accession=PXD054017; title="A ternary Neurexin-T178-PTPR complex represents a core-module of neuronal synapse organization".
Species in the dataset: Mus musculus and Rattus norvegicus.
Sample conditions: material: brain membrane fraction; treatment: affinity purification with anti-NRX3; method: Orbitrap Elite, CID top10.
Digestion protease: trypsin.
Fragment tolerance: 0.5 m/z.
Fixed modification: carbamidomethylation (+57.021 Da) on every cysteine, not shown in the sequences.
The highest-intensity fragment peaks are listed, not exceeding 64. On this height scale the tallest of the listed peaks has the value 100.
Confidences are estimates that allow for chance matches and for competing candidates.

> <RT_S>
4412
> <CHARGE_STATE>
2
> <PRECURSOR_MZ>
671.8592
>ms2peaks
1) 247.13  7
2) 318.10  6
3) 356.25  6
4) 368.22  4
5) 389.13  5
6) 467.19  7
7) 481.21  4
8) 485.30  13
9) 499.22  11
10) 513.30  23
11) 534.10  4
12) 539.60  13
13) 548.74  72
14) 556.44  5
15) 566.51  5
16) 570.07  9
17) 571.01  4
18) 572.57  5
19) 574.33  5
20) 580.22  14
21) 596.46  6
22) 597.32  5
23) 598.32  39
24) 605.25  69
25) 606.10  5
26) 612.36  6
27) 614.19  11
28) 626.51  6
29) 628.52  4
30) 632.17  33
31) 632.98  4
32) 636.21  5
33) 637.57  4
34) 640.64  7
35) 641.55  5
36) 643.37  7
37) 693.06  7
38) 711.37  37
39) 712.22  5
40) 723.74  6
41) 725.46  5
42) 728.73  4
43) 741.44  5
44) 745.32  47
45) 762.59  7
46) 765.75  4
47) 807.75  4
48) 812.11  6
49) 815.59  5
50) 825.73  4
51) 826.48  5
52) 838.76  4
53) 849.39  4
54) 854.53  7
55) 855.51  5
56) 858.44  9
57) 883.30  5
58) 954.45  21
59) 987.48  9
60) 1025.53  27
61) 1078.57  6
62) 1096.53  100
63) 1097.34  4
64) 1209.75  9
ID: ELIEIIS[Formyl]GAAALD
ID confidence: 90%
Also possible: n/a
Molecular formula: C59H99N13O22; Calculated monoisotopic mass: 1341.7028 Da; Precursor mass error: +0.8 ppm; Explained intensity: 55%; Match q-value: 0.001; Precursor neutral mass: 1341.704 Da; Order not shown by the fragments: E1-I3, G8-A9
Peak assignments: [(247.13, "y2"), (318.10, "y3"), (389.13, "y4"), (632.17, "y7"), (745.32, "y8"), (858.44, "y9"), (987.48, "y10"), (356.25, "b3"), (485.30, "b4"), (598.32, "b5"), (711.37, "b6"), (826.48, "b7"), (954.45, "b9"), (1025.53, "b10"), (1096.53, "b11"), (1209.75, "b12"), (499.22, "y6-H2O"), (614.19, "y7-H2O"), (467.19, "b4-H2O"), (580.22, "b5-H2O"), (1078.57, "b11-H2O"), (632.98, "y7 isotope"), (712.22, "b6 isotope"), (1097.34, "b11 isotope")]